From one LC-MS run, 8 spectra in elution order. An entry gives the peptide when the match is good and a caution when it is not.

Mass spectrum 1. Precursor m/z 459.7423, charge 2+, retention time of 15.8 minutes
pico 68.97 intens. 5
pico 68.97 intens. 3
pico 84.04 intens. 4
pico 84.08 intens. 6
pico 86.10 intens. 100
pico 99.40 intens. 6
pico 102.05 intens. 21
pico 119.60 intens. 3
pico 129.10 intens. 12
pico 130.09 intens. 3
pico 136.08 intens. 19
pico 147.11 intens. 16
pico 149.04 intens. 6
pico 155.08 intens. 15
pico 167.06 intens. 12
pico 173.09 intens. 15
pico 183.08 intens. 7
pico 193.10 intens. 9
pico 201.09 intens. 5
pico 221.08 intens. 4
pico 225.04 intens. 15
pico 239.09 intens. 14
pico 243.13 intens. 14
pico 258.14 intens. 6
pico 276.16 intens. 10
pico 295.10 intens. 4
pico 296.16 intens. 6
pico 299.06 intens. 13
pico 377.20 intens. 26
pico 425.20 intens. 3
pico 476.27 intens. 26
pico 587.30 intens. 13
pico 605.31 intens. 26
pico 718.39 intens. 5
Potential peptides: {"EALEVTEK": "99%"}
Bonds covered: 6 of 7
Peak assignments: 147.11 (y1), 276.16 (y2), 377.20 (y3), 476.27 (y4), 605.31 (y5), 718.39 (y6), 201.09 (b2), 129.10 (y1-18), 130.09 (y1-17), 258.14 (y2-18), 587.30 (y5-18), 183.08 (b2-18), 296.16 (b3-18), 425.20 (b4-18), 102.05 (a1), 173.09 (a2), 243.13 (internal LE), 84.04 (imm. E-18), 84.08 (imm. K-17), 86.10 (imm. L/I)

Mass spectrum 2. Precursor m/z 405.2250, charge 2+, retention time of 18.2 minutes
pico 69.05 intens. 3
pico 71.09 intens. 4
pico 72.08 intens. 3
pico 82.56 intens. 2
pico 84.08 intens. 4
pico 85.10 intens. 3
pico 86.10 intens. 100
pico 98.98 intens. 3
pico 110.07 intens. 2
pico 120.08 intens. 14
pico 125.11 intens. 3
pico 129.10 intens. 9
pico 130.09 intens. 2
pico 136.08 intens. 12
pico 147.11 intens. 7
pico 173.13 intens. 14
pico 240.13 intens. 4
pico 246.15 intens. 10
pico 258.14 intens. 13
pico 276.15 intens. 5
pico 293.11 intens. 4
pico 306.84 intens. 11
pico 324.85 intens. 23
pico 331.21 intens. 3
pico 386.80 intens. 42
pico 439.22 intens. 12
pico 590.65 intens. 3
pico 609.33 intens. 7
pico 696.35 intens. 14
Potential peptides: {"LSGIYEK": "95%"}
Bonds covered: 6 of 6
Peak assignments: 147.11 (y1), 276.15 (y2), 439.22 (y3), 609.33 (y5), 696.35 (y6), 258.14 (b3), 129.10 (y1-18), 130.09 (y1-17), 240.13 (b3-18), 173.13 (a2), 293.11 (internal YE), 84.08 (imm. K-17), 86.10 (imm. L/I), 136.08 (imm. Y)

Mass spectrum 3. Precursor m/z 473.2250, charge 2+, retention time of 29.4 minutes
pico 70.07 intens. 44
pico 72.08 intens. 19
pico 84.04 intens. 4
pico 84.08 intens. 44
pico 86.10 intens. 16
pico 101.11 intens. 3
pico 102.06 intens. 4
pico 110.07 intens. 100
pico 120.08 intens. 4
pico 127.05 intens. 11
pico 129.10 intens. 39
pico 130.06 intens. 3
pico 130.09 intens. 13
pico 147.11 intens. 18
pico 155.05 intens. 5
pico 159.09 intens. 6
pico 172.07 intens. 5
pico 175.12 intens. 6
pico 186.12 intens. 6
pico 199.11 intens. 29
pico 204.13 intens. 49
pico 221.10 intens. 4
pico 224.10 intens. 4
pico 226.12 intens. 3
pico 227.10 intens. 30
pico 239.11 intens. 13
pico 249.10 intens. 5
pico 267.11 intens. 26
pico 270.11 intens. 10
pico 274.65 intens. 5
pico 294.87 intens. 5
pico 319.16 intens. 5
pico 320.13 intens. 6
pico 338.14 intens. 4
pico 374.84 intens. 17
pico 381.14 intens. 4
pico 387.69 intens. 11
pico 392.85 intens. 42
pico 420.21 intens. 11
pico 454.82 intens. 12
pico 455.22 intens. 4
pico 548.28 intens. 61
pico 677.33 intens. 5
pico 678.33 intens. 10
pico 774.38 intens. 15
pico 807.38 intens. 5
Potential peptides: {"GNPEPFER": "60%"}
Peak assignments: 175.12 (y1), 548.28 (y4), 274.65 (y4^2), 677.33 (y5), 774.38 (y6), 387.69 (y6^2), 172.07 (b2), 155.05 (b2-17), 381.14 (b4-17), 70.07 (imm. P), 84.04 (imm. E-18), 102.06 (imm. E), 120.08 (imm. F)

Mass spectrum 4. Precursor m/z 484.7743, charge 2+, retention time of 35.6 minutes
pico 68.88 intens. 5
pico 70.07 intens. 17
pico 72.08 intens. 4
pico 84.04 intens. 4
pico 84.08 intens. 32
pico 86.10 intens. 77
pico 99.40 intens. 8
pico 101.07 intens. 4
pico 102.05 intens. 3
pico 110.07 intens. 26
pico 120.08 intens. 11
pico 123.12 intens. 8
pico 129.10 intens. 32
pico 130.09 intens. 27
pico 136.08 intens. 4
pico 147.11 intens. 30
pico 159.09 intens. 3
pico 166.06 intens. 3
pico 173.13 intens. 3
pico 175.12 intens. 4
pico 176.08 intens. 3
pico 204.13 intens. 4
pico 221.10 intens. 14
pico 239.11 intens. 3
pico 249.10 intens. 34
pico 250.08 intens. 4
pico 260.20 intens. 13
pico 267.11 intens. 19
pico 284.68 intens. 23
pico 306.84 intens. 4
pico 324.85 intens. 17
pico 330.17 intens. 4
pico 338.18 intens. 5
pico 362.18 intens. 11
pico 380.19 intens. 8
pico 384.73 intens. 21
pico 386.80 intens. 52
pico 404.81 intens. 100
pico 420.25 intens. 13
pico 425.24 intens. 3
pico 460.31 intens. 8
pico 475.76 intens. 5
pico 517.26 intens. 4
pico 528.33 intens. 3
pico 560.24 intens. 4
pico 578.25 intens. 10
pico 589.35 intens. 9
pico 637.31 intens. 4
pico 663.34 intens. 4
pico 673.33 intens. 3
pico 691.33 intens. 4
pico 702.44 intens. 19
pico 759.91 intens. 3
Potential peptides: {"EHLESLLK": "95%"}
Bonds covered: 6 of 7
Peak assignments: 147.11 (y1), 260.20 (y2), 460.31 (y4), 589.35 (y5), 702.44 (y6), 420.25 (y7^2), 267.11 (b2), 380.19 (b3), 129.10 (y1-18), 130.09 (y1-17), 249.10 (b2-18), 362.18 (b3-18), 578.25 (b5-18), 691.33 (b6-18), 102.05 (a1), 239.11 (a2), 475.76 (parent-18^2), 330.17 (internal LES), 84.04 (imm. E-18), 84.08 (imm. K-17), 86.10 (imm. L/I), 110.07 (imm. H)

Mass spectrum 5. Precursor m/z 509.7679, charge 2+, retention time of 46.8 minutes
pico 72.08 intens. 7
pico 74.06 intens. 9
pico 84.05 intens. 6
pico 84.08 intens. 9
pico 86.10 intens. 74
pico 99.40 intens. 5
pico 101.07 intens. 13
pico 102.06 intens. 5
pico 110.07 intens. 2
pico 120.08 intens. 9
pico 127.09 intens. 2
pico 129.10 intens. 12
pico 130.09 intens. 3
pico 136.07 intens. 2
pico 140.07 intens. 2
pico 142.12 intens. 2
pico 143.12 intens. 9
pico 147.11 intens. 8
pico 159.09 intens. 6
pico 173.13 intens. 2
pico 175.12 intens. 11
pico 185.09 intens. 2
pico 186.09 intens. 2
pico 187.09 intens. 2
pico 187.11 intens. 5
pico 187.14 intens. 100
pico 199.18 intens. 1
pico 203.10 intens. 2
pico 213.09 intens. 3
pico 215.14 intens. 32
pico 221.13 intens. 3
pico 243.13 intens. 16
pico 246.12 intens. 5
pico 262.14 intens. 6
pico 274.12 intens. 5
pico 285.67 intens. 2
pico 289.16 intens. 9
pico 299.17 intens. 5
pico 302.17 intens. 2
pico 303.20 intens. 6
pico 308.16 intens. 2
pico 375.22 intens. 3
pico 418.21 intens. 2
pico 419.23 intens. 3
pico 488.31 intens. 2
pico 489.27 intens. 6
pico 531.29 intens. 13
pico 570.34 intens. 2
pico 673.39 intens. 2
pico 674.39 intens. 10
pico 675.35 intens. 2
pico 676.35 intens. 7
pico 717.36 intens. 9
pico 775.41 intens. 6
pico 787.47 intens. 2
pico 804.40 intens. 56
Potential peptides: none found

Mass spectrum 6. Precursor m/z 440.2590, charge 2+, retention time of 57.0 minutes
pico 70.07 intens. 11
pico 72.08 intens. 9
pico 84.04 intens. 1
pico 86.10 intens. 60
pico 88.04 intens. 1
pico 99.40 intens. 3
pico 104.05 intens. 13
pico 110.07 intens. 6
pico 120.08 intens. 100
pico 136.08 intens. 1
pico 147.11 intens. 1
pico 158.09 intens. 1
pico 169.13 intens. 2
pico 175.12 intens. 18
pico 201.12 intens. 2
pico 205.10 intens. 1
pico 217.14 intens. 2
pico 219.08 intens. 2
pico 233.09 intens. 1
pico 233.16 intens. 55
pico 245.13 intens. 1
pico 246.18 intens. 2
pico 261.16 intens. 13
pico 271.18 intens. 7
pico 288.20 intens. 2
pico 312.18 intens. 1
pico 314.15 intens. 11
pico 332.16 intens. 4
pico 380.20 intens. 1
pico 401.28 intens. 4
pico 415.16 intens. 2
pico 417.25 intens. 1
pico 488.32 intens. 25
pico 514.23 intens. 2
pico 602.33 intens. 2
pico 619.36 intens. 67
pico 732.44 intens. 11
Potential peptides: {"FLMSLLR": "98%"}
Bonds covered: 6 of 6
Peak assignments: 175.12 (y1), 288.20 (y2), 401.28 (y3), 488.32 (y4), 619.36 (y5), 732.44 (y6), 261.16 (b2), 158.09 (y1-17), 271.18 (y2-17), 602.33 (y5-17), 233.16 (a2), 201.12 (internal SL), 217.14 (internal LM-28), 219.08 (internal MS), 245.13 (internal LM), 314.15 (internal LMS-18), 332.16 (internal LMS), 86.10 (imm. L/I), 104.05 (imm. M), 120.08 (imm. F)

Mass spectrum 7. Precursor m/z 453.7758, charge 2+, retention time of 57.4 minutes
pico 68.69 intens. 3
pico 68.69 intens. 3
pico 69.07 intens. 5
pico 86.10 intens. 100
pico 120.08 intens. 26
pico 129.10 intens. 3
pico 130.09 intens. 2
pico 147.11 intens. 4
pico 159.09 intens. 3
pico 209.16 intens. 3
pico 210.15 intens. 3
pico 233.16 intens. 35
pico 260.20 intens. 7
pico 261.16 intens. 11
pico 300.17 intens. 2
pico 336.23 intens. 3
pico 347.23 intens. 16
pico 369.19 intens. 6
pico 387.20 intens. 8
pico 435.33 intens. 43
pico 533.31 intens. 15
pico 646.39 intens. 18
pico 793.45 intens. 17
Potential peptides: {"IFLWSLK": "98%"}
Bonds covered: 6 of 6
Peak assignments: 147.11 (y1), 260.20 (y2), 347.23 (y3), 533.31 (y4), 646.39 (y5), 793.45 (y6), 261.16 (b2), 129.10 (y1-18), 130.09 (y1-17), 233.16 (a2), 300.17 (internal LW), 369.19 (internal LWS-18), 387.20 (internal LWS), 86.10 (imm. L/I), 120.08 (imm. F), 159.09 (imm. W)

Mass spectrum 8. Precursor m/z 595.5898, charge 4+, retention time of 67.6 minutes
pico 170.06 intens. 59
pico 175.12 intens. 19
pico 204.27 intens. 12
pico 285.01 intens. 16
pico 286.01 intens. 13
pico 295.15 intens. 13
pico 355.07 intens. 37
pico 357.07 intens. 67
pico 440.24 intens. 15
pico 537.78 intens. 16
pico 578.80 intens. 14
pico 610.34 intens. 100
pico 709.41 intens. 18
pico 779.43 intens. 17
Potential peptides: {"WPTQLDVPHVITLGLVGLQHR": "90%"}
Bonds covered: 6 of 20
Peak assignments: 175.12 (y1), 440.24 (y3), 610.34 (y5), 709.41 (y6), 537.78 (b9^2), 779.43 (b14^2), 295.15 (y2-17), 578.80 (b10-17^2)

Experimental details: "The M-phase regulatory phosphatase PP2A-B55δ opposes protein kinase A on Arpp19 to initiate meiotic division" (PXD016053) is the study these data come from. The sample analysed here came from Xenopus laevis. Enzyme used for proteolysis: trypsin. Spectra were acquired on Q Exactive Plus.